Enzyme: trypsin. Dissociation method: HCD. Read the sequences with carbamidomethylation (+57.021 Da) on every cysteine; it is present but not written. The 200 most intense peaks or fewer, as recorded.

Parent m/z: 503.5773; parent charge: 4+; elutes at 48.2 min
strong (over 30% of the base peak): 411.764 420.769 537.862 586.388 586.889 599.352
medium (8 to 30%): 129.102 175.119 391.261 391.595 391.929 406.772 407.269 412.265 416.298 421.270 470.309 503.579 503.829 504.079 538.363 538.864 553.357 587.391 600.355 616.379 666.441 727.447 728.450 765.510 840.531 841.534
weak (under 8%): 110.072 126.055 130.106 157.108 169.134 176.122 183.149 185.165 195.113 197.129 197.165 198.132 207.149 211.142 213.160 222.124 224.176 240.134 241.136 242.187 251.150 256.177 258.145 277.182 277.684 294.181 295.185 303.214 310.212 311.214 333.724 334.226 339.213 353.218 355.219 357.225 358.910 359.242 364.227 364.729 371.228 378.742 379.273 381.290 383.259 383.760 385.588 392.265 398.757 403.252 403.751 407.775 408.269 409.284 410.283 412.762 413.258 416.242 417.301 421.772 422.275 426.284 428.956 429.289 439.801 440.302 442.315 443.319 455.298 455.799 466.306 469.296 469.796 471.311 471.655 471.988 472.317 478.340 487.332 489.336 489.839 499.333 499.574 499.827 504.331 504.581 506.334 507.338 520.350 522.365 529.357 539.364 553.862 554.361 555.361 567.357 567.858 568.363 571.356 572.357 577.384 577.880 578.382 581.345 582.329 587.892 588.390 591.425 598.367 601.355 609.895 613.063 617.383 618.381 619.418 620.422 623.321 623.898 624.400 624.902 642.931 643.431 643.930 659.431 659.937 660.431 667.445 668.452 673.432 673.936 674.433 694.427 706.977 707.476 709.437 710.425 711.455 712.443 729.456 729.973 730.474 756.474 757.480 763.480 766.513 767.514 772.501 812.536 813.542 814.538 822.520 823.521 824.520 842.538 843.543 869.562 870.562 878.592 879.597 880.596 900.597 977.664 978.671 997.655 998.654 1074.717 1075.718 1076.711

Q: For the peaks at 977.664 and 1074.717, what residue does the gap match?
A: Gap of 97.053 observed, consistent with residue mass 97.053 for proline (P).

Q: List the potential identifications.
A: RVTLEKLPPVLVLHLKR
How sure: 99%

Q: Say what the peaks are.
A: 110.072 immonium H; 157.108 y_1-H2O; 169.134 internal PV-CO; 175.119 y_1; 176.122 y_1 isotope; 185.165 internal VL-CO; 195.113 internal PP; 197.129 internal PV; 198.132 internal PV isotope; 213.160 internal VL; 240.134 internal EK-H2O; 241.136 internal EK-H2O isotope; 242.187 internal KL; 251.150 internal LH; 256.177 b_2; 258.145 internal EK; 277.182 y_4++; 277.684 y_4++ isotope; 294.181 internal PPV; 295.185 internal PPV isotope; 303.214 y_2; 310.212 internal PVL; 311.214 internal PVL isotope; 333.724 y_5++; 334.226 y_5++ isotope; 339.213 b_3-H2O; 353.218 internal LEK-H2O; 355.219 b_6-H2O++; 357.225 b_3; 358.910 y_9+++; 359.242 y_9+++ isotope; 364.227 b_6++; 364.729 b_6++ isotope; 371.228 internal LEK; 383.259 y_6++; 383.760 y_6++ isotope; 391.261 y_10+++; 391.595 y_10+++ isotope; 391.929 y_10+++ 2nd isotope; 392.265 y_10+++ 3rd isotope; 407.269 internal LPPV; 408.269 internal LPPV isotope; 409.284 internal PVLV; 410.283 internal PVLV isotope; 411.764 b_7-H2O++; 412.265 b_7-H2O++ isotope; 412.762 b_7-H2O++ 2nd isotope; 416.298 y_3; 417.301 y_3 isotope; 420.769 b_7++; 421.270 b_7++ isotope; 421.772 b_7++ 2nd isotope; 422.275 b_7++ 3rd isotope; 428.956 y_11+++; 439.801 y_7++; 440.302 y_7++ isotope; 442.315 a_4; 443.319 a_4 isotope; 469.296 b_8++; 469.796 b_8++ isotope; 470.309 b_4; 471.311 b_4 isotope; 471.655 y_12+++; 471.988 y_12+++ isotope; 472.317 b_4 2nd isotope; 489.336 y_8++; 489.839 y_8++ isotope; 503.579 precursor++++; 503.829 precursor++++ isotope; 504.079 precursor++++ 2nd isotope; 504.331 precursor++++ 3rd isotope; 506.334 internal PPVLV; 507.338 internal PPVLV isotope; 522.365 internal PVLVL; 537.862 y_9++; 538.363 y_9++ isotope; 538.864 y_9++ 2nd isotope; 539.364 y_9++ 3rd isotope; 553.357 y_4; 554.361 y_4 isotope; 555.361 y_4 2nd isotope; 567.357 b_10++; 567.858 b_10++ isotope; 568.363 b_10++ 2nd isotope; 571.356 a_5; 572.357 a_5 isotope; 577.880 y_10-NH3++; 578.382 y_10-NH3++ isotope; 581.345 b_5-H2O; 582.329 b_5-NH3; 586.388 y_10++; 586.889 y_10++ isotope; 587.391 y_10++ 2nd isotope; 587.892 y_10++ 3rd isotope; 599.352 b_5; 600.355 b_5 isotope; 601.355 b_5 2nd isotope; 613.063 b_16+++; 619.418 internal PPVLVL; 620.422 internal PPVLVL isotope; 623.898 b_11++; 624.400 b_11++ isotope; 624.902 b_11++ 2nd isotope; 642.931 y_11++; 643.431 y_11++ isotope; 643.930 y_11++ 2nd isotope; 666.441 y_5; 667.445 y_5 isotope; 668.452 y_5 2nd isotope; 673.432 b_12++; 673.936 b_12++ isotope; 674.433 b_12++ 2nd isotope; 706.977 y_12++; 707.476 y_12++ isotope; 709.437 b_6-H2O; 710.425 b_6-NH3; 727.447 b_6; 728.450 b_6 isotope; 729.456 b_6 2nd isotope; 729.973 b_13++; 730.474 b_13++ isotope; 765.510 y_6; 766.513 y_6 isotope; 767.514 y_6 2nd isotope; 812.536 a_7; 813.542 a_7 isotope; 814.538 a_7 2nd isotope; 822.520 b_7-H2O; 823.521 b_7-H2O isotope; 824.520 b_7-H2O 2nd isotope; 840.531 b_7; 841.534 b_7 isotope; 842.538 b_7 2nd isotope; 843.543 b_7 3rd isotope; 869.562 y_15-H2O++; 878.592 y_7; 879.597 y_7 isotope; 880.596 y_7 2nd isotope; 977.664 y_8; 978.671 y_8 isotope; 1074.717 y_9; 1075.718 y_9 isotope

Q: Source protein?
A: Ubiquitin carboxyl-terminal hydrolase 10 (USP10, Q14694), residues 672 to 688.

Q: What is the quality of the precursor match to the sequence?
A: Taking 503.5780 as the calculated m/z, the error equals -1.4 ppm.